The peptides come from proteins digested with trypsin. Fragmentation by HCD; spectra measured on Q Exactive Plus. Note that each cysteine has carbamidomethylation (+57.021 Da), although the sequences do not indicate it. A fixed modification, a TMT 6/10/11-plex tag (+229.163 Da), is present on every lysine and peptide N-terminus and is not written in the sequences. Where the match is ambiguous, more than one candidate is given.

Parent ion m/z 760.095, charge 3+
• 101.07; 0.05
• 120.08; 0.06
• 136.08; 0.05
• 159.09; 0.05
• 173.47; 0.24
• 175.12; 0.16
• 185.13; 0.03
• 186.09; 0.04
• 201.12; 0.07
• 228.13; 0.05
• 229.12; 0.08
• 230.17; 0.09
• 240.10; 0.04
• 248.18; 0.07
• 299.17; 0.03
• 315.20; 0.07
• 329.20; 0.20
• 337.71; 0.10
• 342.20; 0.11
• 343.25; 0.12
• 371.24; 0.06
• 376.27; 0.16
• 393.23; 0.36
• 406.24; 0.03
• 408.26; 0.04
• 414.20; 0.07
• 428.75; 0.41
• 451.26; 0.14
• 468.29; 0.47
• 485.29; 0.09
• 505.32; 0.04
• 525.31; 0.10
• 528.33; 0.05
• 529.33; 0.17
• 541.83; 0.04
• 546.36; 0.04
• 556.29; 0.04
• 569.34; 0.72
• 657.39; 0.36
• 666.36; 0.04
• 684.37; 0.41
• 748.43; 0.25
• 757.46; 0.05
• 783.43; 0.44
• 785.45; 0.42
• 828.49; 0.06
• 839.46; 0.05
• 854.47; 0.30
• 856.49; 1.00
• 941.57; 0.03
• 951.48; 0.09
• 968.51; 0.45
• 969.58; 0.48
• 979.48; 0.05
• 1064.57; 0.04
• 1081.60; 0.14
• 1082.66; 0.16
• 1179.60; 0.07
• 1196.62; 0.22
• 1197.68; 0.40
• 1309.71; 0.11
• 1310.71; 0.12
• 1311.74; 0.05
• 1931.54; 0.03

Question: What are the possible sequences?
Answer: LWQQALLDLNAVDTPPVR
Confidence: 99%

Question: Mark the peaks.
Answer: 101.07: immonium Q; 159.09: immonium W; 175.12: y1; 185.13: AL internal; 186.09: NA internal; 201.12: LD-CO internal; 228.13: LN internal; 229.12: LD internal; 230.17: intact tag; 299.17: LNA internal; 342.20: LLD internal; 343.25: b1; 371.24: y3; 414.20: DLNA internal; 451.26: y4-NH3; 468.29: y4; 529.33: b2; 569.34: y5; 657.39: b3; 666.36: y6-H2O; 684.37: y6; 757.46: a4; 783.43: y7; 785.45: b4; 828.49: a5; 839.46: b5-NH3; 854.47: y8; 856.49: b5; 951.48: y9-NH3; 968.51: y9; 1064.57: y10-NH3; 1081.60: y10; 1082.66: b7; 1179.60: y11-NH3; 1196.62: y11; 1197.68: b8; 1309.71: y12; 1310.71: y12 M+1